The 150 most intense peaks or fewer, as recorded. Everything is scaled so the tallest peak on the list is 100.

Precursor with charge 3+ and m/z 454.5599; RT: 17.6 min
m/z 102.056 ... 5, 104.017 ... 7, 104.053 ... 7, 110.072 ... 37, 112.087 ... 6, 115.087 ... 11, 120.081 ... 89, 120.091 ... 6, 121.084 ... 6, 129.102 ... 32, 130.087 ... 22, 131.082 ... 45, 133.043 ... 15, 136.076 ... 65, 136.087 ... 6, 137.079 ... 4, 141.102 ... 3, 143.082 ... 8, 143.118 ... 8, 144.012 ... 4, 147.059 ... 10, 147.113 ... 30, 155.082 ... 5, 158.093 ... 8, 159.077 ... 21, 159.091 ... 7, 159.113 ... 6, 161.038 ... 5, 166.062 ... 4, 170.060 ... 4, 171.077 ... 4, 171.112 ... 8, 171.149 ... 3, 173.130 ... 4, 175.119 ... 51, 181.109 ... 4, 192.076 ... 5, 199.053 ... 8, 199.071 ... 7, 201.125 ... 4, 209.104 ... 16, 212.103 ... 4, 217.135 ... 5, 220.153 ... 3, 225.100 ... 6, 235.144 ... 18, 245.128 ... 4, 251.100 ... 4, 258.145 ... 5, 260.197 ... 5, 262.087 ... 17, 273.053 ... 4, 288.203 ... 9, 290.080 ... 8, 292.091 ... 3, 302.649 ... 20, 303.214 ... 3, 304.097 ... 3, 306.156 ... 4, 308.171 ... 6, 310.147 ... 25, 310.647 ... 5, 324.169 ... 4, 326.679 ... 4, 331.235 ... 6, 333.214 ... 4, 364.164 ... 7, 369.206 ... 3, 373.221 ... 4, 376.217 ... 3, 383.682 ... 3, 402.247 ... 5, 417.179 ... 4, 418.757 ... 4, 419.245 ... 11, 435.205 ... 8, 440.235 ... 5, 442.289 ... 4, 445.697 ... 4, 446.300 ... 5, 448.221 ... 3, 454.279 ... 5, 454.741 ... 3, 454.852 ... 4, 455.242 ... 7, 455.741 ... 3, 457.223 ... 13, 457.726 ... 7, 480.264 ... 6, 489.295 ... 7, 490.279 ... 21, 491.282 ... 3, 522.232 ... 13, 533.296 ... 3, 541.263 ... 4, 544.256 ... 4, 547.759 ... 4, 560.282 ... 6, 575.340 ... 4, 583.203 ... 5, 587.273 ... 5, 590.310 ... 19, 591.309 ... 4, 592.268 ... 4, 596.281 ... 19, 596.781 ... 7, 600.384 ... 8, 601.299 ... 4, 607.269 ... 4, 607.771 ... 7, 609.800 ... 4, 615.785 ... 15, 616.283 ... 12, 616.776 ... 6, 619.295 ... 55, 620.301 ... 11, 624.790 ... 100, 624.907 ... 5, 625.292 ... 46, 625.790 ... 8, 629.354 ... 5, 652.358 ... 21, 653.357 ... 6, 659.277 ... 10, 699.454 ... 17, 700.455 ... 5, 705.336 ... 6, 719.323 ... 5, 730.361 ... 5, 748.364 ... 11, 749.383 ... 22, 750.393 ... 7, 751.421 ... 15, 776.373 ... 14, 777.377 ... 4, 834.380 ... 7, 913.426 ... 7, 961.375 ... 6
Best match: LGSNREDGMNIR
Conf.: almost certain, 99%
Other candidates: nothing close
Chemical formula: C53H92N20O20S
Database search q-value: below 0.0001
Protein: Polymerase delta interacting protein 3 (EmuJ_000095500, A0A087VY09)
Species: Echinococcus multilocularis
Annotation: E immonium 102.056, M immonium 104.053, R-NH3 immonium 112.087, a2 143.118, y1-NH3 158.093, b2 171.112, y1 175.119, b3 258.145, y2 288.203, internal DGM 304.097, y3 402.247, y9-NH3^2 544.256, y10-H2O^2 587.273, y5 590.310, y5 13C 591.309, y10^2 596.281, y10^2 13C 596.781, y11-H2O^2 615.785, y11-H2O^2 13C 616.283, y11^2 624.790, y11^2 13C 625.292, y11^2 13C2 625.790, y6 705.336, y7 834.380

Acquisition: The sample material stems from Echinococcus multilocularis. Enzyme: trypsin. Dissociation method: HCD.